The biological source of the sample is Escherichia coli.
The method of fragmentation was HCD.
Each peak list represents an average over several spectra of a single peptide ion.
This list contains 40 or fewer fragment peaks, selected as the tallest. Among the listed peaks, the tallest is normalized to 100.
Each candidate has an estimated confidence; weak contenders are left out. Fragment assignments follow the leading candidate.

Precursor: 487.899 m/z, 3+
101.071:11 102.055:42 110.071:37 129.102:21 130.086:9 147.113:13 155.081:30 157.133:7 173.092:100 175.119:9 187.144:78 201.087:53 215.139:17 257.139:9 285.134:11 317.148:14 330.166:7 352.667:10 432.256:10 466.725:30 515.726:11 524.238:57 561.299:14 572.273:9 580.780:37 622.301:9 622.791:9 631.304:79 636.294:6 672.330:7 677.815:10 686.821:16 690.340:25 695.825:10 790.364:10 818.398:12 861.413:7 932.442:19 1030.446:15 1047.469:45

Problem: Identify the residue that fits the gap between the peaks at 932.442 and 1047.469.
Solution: The observed gap, 115.027, agrees with the residue mass of aspartate (D), 115.027.

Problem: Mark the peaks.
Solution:
101.071 imm Q
102.055 imm E
129.102 y1-H2O
130.086 y1-NH3
147.113 y1
173.092 a2
187.144 int TL-CO
201.087 b2
215.139 int TL
330.166 int TLD
432.256 y3
466.725 y7(2+)
515.726 y8-NH3(2+)
524.238 y8(2+)
561.299 y4
572.273 y9-NH3(2+)
580.780 y9(2+)
622.301 y10-H2O(2+)
622.791 y10-NH3(2+)
631.304 y10(2+)
672.330 y5-H2O
686.821 y11-H2O(2+)
690.340 y5
695.825 y11(2+)
818.398 y6
932.442 y7
1047.469 y8

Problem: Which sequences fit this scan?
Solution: AETLDNQEEREK
Probability: 0.99
Other candidates: n/a

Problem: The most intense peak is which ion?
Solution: m/z 173.092 represents a2, namely the first 2 residues (AE), charge 1+, minus CO.

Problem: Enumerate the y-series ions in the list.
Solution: y1, y3, y4, y5, y6, y7, y8, y9, y10 and y11.

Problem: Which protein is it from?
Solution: Chain length determinant protein (wzzB, P76372), residues 107 to 118.